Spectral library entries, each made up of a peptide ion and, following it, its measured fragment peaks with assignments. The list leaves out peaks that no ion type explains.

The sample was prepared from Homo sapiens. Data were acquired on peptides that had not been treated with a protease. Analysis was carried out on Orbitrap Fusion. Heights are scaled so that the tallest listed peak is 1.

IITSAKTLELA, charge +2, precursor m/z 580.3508
• 84.08  0.07 = Imm-K-NH3
• 86.10  0.35 = Imm-L/I
• 199.18  0.26 = a2
• 203.14  0.05 = y2
• 227.18  0.16 = b2
• 328.22  0.03 = b3
• 674.41  0.03 = y6
• 715.43  0.02 = b7
• 745.44  0.05 = y7
• 828.52  0.02 = b8
• 832.48  0.05 = y8
• 915.51  0.02 = y9-H2O
• 933.52  0.52 = y9
• 939.55  0.03 = b9-H2O
• 957.56  0.29 = b9
• 1052.63  0.04 = b10-H2O
• 1070.65  0.27 = b10
• 1159.69  1.00 = prec
Chance of being right: 0.99

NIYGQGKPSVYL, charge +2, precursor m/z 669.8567
• 136.08  0.50 = Imm-Y
• 200.14  0.96 = a2
• 228.13  0.34 = b2
• 266.15  0.08 = internal PSV-H2O
• 284.16  0.08 = internal PSV
• 295.17  0.21 = y2
• 391.20  0.14 = b3
• 578.32  0.23 = y5
• 761.40  0.13 = b7
• 763.44  0.19 = y7
• 948.52  0.46 = y9
• 1044.55  0.45 = b10
• 1111.58  1.00 = y10
• 1207.61  0.56 = b11
Chance of being right: 0.99

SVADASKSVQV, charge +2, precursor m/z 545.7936
• 84.04  0.03 = Imm-Q-NH3
• 84.08  0.08 = Imm-K-NH3
• 101.07  0.03 = Imm-Q
• 118.09  0.02 = y1
• 159.11  0.63 = a2
• 187.11  0.29 = b2
• 216.14  0.03 = internal SK
• 228.14  0.05 = y2-H2O
• 229.12  0.03 = y2-NH3
• 246.15  0.07 = y2
• 258.15  0.07 = b3
• 373.18  0.03 = b4
• 444.21  0.05 = b5
• 536.79  0.03 = prec-H2O++
• 641.33  0.06 = b7-H2O
• 647.37  0.08 = y6
• 659.34  0.06 = b7
• 718.41  0.06 = y7
• 833.45  0.14 = y8
• 845.44  0.09 = b9
• 904.48  0.48 = y9
• 1090.59  1.00 = prec
Chance of being right: 0.99

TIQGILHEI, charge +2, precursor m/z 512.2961
• 84.04  0.08 = Imm-E-H2O
• 86.10  0.53 = Imm-L/I
• 101.07  0.15 = Imm-Q
• 110.07  0.11 = Imm-H
• 132.10  0.07 = y1
• 187.14  1.00 = a2
• 197.13  0.04 = b2-H2O
• 215.14  0.39 = b2
• 343.20  0.04 = b3
• 398.20  0.12 = y3
• 681.39  0.19 = y6
• 791.44  0.15 = y7-H2O
• 792.43  0.23 = y7-NH3
Chance of being right: 0.90

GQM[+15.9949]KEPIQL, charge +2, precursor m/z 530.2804
• 84.04  0.03 = Imm-E-H2O
• 84.08  0.02 = Imm-K-NH3
• 86.10  0.06 = Imm-L/I
• 101.07  0.03 = Imm-Q
• 132.10  0.02 = y1
• 169.06  0.02 = b2-NH3
• 186.09  0.05 = b2
• 242.15  0.07 = y2-H2O
• 243.13  0.04 = y2-NH3
• 260.16  0.05 = y2
• 333.12  0.02 = b3
• 400.70  0.01 = b7++
• 456.22  0.02 = b8-NH3++
• 470.30  0.02 = y4
• 502.23  0.01 = internal M[+15.9949]KEP
• 521.27  0.02 = prec-H2O++
• 526.26  0.02 = b5-CH4SO
• 572.25  0.02 = b5-H2O
• 590.26  0.06 = b5
• 687.31  0.03 = b6
• 727.44  0.02 = y6
• 736.40  0.01 = b7-CH4SO
• 772.40  0.05 = a7
• 800.40  0.14 = b7
• 874.47  0.06 = y7
• 928.46  0.22 = b8
• 1059.55  1.00 = prec
Chance of being right: 0.99

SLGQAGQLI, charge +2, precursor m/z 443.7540
• 84.04  0.12 = Imm-Q-NH3
• 86.10  1.00 = Imm-L/I
• 101.07  0.10 = Imm-Q
• 129.07  0.04 = internal AG
• 132.10  0.51 = y1
• 173.13  0.30 = a2
• 186.09  0.15 = internal GQ
• 201.12  0.18 = b2
• 242.15  0.02 = internal QL
• 245.19  0.15 = y2
• 257.12  0.11 = internal GQA
• 299.17  0.05 = internal LGQ
• 370.21  0.03 = internal LGQA
• 386.20  0.08 = b4
• 430.27  0.03 = y4
• 434.75  0.02 = prec-H2O++
• 435.24  0.04 = prec-NH3++
• 439.23  0.03 = b5-H2O
• 440.22  0.03 = b5-NH3
• 457.24  0.10 = b5
• 496.25  0.02 = b6-H2O
• 501.30  0.06 = y5
• 514.26  0.04 = b6
• 624.31  0.05 = b7-H2O
• 625.30  0.10 = b7-NH3
• 642.32  0.35 = b7
• 686.38  0.07 = y7
• 737.39  0.08 = b8-H2O
• 738.38  0.16 = b8-NH3
• 755.40  0.39 = b8
Chance of being right: 0.99